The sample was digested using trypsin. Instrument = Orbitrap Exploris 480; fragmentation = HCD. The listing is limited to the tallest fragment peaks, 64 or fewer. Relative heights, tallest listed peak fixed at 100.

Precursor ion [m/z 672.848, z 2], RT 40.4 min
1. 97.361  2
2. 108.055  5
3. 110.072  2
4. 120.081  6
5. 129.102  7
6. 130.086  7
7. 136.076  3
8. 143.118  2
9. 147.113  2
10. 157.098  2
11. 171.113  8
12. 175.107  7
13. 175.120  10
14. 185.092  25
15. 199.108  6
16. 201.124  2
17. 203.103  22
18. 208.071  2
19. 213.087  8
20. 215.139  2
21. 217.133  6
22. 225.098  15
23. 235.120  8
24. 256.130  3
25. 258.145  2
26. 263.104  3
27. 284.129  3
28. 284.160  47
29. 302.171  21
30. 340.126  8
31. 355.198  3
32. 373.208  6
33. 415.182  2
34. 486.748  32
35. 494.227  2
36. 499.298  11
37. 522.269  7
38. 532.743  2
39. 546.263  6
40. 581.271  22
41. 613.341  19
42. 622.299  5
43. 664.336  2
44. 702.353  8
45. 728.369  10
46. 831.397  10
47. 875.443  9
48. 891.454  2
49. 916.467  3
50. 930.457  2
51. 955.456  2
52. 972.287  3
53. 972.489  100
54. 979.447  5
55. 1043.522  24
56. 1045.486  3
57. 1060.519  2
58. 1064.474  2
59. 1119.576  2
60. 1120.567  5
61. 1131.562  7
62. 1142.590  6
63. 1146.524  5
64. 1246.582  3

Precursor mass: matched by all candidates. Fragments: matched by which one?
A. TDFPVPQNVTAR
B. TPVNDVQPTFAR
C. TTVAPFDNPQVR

Chosen: C (TTVAPFDNPQVR).

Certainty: firm
Ions assigned: 120.081 is Imm-F, 143.118 is internal VA-CO, 171.113 is internal VA, 175.107 is a2, 175.120 is y1, 185.092 is b2-H2O, 201.124 is internal TV, 203.103 is b2, 263.104 is internal FD, 284.160 is b3-H2O, 302.171 is b3, 355.198 is b4-H2O, 373.208 is b4, 486.748 is y8 2+, 499.298 is y4, 522.269 is y9 2+, 613.341 is y5, 664.336 is precursor-NH3 2+, 728.369 is y6, 875.443 is y7, 955.456 is y8-NH3, 972.489 is y8, 1043.522 is y9, 1142.590 is y10